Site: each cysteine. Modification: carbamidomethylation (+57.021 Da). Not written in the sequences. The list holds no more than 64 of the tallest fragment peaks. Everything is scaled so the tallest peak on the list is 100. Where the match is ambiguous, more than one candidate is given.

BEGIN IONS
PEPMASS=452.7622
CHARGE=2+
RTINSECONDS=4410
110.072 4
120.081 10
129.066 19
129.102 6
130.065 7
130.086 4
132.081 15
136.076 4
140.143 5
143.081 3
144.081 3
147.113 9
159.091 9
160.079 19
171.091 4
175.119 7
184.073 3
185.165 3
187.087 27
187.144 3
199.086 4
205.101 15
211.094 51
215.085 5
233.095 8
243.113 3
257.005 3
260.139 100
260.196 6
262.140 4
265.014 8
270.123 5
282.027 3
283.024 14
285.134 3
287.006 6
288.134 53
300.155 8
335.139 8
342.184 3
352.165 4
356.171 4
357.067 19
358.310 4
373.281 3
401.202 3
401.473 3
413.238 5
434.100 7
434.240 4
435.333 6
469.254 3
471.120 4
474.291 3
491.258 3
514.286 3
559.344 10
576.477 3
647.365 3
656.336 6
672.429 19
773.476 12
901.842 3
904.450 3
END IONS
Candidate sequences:
1) MTLGEIIK	0.90
Formula: C40H73N9O12S; Calculated mass: 903.5099 Da; Precursor error: -0.1 ppm; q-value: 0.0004; Protein: 2-oxoglutarate dehydrogenase, mitochondrial (A0A0F7SJU1); Neutral mass: 903.510 Da
Fragment matches: 672.429 (y6), 205.101 (a2), 773.476 (y7), 559.344 (y5), 147.113 (y1), 233.095 (b2), 260.196 (y2), 129.102 (y1-H2O), 215.085 (b2-H2O), 130.086 (y1-NH3), 373.281 (y3)

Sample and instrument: Species of origin: Phaffia rhodozyma. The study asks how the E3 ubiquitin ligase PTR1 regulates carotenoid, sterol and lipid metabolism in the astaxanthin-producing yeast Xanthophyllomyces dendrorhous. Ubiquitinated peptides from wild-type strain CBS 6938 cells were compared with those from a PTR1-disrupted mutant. The sample was digested using trypsin. Measured on Q Exactive HF-X (HCD).